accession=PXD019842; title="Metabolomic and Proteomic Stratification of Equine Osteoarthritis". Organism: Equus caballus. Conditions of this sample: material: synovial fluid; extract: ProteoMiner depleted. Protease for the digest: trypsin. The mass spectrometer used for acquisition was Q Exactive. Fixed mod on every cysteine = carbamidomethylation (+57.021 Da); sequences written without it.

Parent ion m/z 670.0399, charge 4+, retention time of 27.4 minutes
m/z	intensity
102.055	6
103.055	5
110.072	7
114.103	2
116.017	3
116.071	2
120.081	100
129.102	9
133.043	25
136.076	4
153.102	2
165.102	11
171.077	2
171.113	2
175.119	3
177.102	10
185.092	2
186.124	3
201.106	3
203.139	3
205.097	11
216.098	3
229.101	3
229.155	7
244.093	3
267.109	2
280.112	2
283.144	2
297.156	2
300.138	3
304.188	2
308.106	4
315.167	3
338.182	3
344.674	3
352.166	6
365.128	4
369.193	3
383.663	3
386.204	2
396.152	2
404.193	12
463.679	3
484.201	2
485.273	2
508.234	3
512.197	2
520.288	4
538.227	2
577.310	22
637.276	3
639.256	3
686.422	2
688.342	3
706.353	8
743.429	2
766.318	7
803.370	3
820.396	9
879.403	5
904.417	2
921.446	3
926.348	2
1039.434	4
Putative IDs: none found
Neutral mass: 2676.130 Da